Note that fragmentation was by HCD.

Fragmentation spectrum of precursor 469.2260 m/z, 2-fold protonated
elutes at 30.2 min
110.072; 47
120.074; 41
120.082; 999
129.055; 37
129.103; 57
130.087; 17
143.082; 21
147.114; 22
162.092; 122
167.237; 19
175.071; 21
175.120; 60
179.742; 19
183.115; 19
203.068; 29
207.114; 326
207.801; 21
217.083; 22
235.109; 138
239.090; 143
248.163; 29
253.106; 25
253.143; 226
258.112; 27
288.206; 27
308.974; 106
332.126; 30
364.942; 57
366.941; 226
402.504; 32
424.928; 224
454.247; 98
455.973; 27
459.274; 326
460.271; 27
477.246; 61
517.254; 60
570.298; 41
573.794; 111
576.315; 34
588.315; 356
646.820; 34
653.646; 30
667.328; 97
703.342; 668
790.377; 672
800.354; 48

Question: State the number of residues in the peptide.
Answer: 8 residues.

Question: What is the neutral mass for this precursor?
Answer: 936.437 Da; that is (m/z − 1.00728) times 2.

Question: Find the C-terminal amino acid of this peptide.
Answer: R, that is, arginine.

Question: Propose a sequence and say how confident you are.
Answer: FSDEGNLR
Probability correct: 99%

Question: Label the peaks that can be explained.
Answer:
imm. F	120.082
internal SD-CO	175.071
y1	175.120
internal SD	203.068
a2	207.114
b2	235.109
y2	288.206
b3-H2O	332.126
y4	459.274
y5-H2O	570.298
y5	588.315
y6	703.342
y7	790.377

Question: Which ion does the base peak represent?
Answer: m/z 120.082 is labelled imm. F, which refers to the immonium ion of phenylalanine.

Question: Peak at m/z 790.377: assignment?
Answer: Ion y7 is the peak at m/z 790.377: the last 7 residues (SDEGNLR), charge 1+.